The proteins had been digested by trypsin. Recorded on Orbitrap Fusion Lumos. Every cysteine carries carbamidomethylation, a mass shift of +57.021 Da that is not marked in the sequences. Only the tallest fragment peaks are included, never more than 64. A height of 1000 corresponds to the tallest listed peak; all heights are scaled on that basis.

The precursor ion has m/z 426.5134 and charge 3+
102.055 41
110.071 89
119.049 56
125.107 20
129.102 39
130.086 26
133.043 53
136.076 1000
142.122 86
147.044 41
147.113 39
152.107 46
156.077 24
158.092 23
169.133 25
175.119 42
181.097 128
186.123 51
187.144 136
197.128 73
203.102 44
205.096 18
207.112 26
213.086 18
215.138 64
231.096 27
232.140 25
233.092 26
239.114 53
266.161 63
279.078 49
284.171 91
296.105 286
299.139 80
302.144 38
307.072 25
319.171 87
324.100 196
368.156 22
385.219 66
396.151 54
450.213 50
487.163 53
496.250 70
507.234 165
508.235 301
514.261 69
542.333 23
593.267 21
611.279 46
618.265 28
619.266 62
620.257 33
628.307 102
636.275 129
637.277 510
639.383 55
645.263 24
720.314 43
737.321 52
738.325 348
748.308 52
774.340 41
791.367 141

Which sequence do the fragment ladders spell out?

Converting the precursor at m/z 426.5134 (3+) to neutral mass gives 1276.518 Da.

y-ion ladder, read starting at the C-terminus, from H2O plus a proton (19.018):
y1 147.113: +128.095 = K
y2 284.171: +137.058 = H
y3 385.219: +101.048 = T
y4 514.261: +129.042 = E
y5 628.307: +114.046 = N
y6 791.367: +163.060 = Y
Last y -> MH+ (whole peptide): 486.16 = a gap (residues unknown)

b ladder from the N-terminus, baseline proton = 1.007:
b2 324.100: +323.093 = a gap that fits C(+57.02) + Y (order open)
b3 487.163: +163.063 = Y

Together the steps give <323.093>YYNETHK, with each open stretch written as its mass.

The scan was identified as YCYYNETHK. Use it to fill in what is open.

323.093: YC[+57.0215], 323.094 by calculation
Its calculated mass is 1276.518 Da, and the precursor gives 1276.518.

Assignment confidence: 0.99
Ion assignments:
imm. Y	136.076
a2+	296.105
b2+	324.100
y6+	791.367
y5+	628.307
y2+	284.171
imm. H	110.071
y4-H2O+	496.250
y4+	514.261
y3+	385.219
y2-H2O+	266.161
b3+	487.163
imm. C(cam)	133.043
y5-NH3+	611.279
y6-NH3+	774.340
imm. E	102.055
y1+	147.113
y1-H2O+	129.102
y1-NH3+	130.086
int. ETH	368.156
Probable second peptide in the scan: LTEGMSGR (2+), giving y1+ 175.119, b2+ 215.138, y2+ 232.140, y3+ 319.171, y4+ 450.213, y5+ 507.234, y6+ 636.275, y7+ 737.321